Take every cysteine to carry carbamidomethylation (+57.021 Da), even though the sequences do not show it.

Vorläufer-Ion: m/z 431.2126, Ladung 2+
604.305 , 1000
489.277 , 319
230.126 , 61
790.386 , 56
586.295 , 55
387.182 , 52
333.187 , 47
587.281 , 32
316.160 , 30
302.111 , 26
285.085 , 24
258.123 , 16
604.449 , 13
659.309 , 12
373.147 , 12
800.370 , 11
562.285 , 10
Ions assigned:
y3 +SAR	333.19
y5 +GV	489.28
y6 +D	604.31
y7 +W	790.39
b2 +AW	258.12
b3 +D	373.15
y3-NH3	316.16
y6-H2O	586.30
y6-NH3	587.28
y7-NH3^2	387.18
a2	230.13
int(WD)	302.11
Peptide call: AWDGVSAR
Confidence: 99%
PTMs: none
Formula: C37H56N12O12
Monoisotopic mass: 860.4141 Da
Bond coverage: 4 of 7
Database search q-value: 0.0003
Protein: Uncharacterized protein (NEF87_004536, A0ABY6HXJ6)
Measured neutral mass: 860.411 Da
Order taken from the database: G4-V5, S6-R8

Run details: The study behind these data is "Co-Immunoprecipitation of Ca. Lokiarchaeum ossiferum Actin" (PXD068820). The sample was prepared from Candidatus Lokiarchaeum ossiferum. The sample: material: formaldehyde-crosslinked cell lysate; treatment: anti-Lokiactin antibody pull-down; extract: immunoprecipitation, on-bead digest. The protein sample was treated with trypsin for digestion. Data acquired on timsTOF HT.